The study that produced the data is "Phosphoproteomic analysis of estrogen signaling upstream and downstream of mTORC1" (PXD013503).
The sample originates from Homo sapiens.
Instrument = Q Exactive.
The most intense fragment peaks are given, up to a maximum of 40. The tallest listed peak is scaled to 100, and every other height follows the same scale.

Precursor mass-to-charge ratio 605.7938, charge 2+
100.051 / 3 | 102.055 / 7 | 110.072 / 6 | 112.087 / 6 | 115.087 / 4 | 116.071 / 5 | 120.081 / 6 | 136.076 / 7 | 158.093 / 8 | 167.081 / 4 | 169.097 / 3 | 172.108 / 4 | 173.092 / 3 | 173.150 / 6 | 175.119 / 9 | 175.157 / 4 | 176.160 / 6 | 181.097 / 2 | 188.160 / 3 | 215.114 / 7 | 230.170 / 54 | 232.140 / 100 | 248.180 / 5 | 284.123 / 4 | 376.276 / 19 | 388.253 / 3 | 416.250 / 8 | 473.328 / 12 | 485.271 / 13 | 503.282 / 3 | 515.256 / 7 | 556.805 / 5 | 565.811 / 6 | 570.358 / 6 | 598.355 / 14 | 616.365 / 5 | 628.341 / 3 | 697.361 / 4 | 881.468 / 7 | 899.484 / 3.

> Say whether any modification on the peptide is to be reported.
Yes, it carries a TMT 6/10/11-plex tag on the N-terminus and phosphorylation on S2.

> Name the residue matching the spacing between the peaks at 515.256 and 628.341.
For a gap of 113.085, the match is leucine or isoleucine (L/I), with residue mass 113.084.

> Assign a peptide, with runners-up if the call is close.
[TMT6plex]-WS[Phospho]IPADGR (confidence 0.99)

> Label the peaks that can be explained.
ion	m/z
y2	232.14
cleaved tag	230.17
b3-H3PO4	598.36
b2-H3PO4	485.27
y1	175.12
b1	416.25
y1-NH3	158.09
y2-NH3	215.11
b6-H3PO4	881.47
y5	515.26
imm(R-NH3)	112.09
parent-H3PO4^2	556.81
y7-H3PO4	697.36
internal-PAD	284.12
y6	628.34
internal-PA	169.10
a1	388.25

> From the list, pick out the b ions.
b1.